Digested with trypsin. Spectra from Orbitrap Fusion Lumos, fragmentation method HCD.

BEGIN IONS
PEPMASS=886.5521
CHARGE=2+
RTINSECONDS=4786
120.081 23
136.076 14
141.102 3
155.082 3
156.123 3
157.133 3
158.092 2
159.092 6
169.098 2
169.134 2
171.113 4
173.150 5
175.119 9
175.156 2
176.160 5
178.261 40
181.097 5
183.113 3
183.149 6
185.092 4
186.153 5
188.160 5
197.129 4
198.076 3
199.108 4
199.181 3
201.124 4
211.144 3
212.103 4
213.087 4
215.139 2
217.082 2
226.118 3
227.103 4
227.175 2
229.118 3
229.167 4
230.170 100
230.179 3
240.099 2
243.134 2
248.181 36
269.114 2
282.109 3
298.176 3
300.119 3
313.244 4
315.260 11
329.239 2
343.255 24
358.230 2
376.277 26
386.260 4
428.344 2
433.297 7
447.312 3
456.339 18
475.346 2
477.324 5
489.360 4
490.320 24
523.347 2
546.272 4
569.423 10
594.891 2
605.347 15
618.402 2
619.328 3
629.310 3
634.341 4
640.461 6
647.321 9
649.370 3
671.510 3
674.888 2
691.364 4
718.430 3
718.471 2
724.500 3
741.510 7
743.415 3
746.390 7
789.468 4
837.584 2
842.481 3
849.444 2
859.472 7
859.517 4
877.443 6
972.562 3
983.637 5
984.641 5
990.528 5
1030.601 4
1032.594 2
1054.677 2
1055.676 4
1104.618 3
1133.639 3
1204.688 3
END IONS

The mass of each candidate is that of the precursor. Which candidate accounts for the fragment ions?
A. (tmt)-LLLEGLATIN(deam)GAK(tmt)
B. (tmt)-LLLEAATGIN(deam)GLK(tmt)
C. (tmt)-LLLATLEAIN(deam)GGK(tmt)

C, that is, (tmt)-LLLATLEAIN(deam)GGK(tmt).

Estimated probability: 99%
Peaks accounted for: y1 376.277, y2 433.297, y3 490.320, y4 605.347, y5 718.430, y6 789.468, b1 343.255, b2 456.339, b3 569.423, b4 640.461, b5 741.510, b7 983.637, b8 1054.677, a1 315.260, a2 428.344, cleaved tag 230.170, b7 13C 984.641